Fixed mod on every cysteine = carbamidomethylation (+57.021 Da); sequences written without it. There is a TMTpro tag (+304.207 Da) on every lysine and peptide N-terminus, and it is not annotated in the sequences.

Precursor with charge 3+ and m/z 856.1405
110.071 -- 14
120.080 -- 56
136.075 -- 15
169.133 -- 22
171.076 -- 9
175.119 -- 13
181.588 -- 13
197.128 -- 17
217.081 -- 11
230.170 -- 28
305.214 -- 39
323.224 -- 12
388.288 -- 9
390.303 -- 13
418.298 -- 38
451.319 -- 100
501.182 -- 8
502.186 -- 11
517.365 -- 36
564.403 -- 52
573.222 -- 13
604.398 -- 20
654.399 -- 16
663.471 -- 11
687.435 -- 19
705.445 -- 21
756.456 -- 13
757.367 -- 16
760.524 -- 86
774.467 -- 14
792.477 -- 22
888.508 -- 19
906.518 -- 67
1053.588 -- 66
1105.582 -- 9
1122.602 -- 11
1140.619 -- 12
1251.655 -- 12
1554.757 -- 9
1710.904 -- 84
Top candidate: IVSTSNFSETSAFMPVLK - near certain
PTMs: only the fixed ones
Molecular formula: C104[13C]14H190N22[15N]4O34S
Monoisotopic mass: 2565.4010 Da
Mass error: -0.5 ppm
Bonds covered: 12 of 17
Observed mass: 2565.400 Da
Specificity: one end was not made by the enzyme
Fragment annotation:
F immonium 120.080
int PV-CO 169.133
int PV 197.128
int SE 217.081
cleaved tag 305.214
a1 390.303
b1 418.298
y1 451.319
b2 517.365
y2 564.403
b3 604.398
y3 663.471
b4-H2O 687.435
b4 705.445
y4 760.524
b5-H2O 774.467
b5 792.477
b6-H2O 888.508
b6 906.518
b7 1053.588
b8-H2O 1122.602
b8 1140.619
b9-H2O 1251.655

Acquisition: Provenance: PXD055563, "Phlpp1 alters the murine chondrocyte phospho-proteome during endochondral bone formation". Sample source (organism): Mus musculus. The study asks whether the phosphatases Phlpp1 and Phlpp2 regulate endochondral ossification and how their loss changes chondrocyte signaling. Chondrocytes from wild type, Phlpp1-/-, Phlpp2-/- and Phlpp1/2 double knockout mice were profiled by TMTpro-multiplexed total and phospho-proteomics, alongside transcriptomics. Conditions of this sample: material: chondrocytes; extract: total protein (unenriched); fraction: 05. Protease for the digest: trypsin. The peptides were measured on Orbitrap Fusion Lumos.